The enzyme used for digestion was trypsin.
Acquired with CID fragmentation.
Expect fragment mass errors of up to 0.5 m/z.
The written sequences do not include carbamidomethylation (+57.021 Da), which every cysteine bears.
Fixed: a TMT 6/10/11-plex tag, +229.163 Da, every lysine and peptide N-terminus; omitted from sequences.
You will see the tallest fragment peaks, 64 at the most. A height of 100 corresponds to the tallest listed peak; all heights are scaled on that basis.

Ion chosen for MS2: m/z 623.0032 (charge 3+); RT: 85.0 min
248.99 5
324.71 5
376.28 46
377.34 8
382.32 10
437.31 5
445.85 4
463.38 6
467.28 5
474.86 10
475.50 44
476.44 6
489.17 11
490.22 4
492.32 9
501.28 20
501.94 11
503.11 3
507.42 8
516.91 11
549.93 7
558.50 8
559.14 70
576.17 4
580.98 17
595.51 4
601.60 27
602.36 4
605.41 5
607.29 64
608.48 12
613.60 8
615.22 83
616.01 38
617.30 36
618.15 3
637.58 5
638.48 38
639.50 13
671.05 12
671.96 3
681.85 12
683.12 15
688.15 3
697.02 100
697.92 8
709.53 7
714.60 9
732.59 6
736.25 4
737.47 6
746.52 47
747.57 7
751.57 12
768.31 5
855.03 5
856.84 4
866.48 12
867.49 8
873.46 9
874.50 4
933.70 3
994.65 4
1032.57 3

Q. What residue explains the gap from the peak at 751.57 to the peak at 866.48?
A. Delta = 114.91; match: aspartate (D) (residue mass 115.03).

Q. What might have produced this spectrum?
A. YVDEHQDLYVK, 99%

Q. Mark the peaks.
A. y1 376.28, y2 475.50, y3 638.48, y4 751.57, y5 866.48, y6 994.65, b2 492.32, b3 607.29, b4 736.25, b5 873.46, b5++ 437.31, b6++ 501.28, b7++ 559.14, b8++ 615.22, b9++ 697.02, b10++ 746.52, precursor-H2O+++ 617.30, y1 iso1 377.34, y2 iso1 476.44, b3 iso1 608.48, y3 iso1 639.50, y5 iso1 867.49, b5 iso1 874.50